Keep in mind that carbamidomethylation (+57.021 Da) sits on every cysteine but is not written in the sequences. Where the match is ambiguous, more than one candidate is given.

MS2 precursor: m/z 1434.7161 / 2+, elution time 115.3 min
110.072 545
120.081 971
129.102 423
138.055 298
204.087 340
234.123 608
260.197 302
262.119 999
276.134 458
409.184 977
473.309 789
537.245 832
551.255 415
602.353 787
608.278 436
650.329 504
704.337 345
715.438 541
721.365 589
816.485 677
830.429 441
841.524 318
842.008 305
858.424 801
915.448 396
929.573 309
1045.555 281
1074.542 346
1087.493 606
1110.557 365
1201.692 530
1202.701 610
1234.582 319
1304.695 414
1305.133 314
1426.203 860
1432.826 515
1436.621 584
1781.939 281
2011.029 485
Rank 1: NFFQIAHGGDFSDKNNFLTLENVLK
Match probability: 99%
Competing matches: nothing close
PTMs: none; Chemical formula: C131H194N34O39; Error: -2.3 ppm; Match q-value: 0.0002; Residues the ladder does not order: N1-F2, G9-D10, S12-D13, K14-F17, N22-V23, L24-K25
Matched peaks: {"b2": 262.119, "b3": 409.184, "immonium F": 120.081, "precursor-NH3^2": 1426.203, "b4": 537.245, "b7": 858.424, "y4": 473.309, "y5": 602.353, "y7": 816.485, "a2": 234.123, "b10": 1087.493, "b6": 721.365, "b13": 1436.621, "immonium H": 110.072, "y6": 715.438, "y12": 1432.826, "b5": 650.329, "y18": 2011.029, "int FQ": 276.134, "a7": 830.429, "y1-H2O": 129.102, "b8": 915.448, "y19^2": 1074.542, "b6-NH3": 704.337, "b11": 1234.582, "b23^2": 1305.133, "y8": 929.573, "y2": 260.197, "y15": 1781.939}

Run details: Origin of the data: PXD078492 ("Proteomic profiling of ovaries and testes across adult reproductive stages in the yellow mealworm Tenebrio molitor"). Sample species: Tenebrio molitor. Recorded for this sample: material: ovary; time: 1 days post-eclosion. enzyme=trypsin. Fragment spectra were generated by HCD and measured on Q Exactive HF.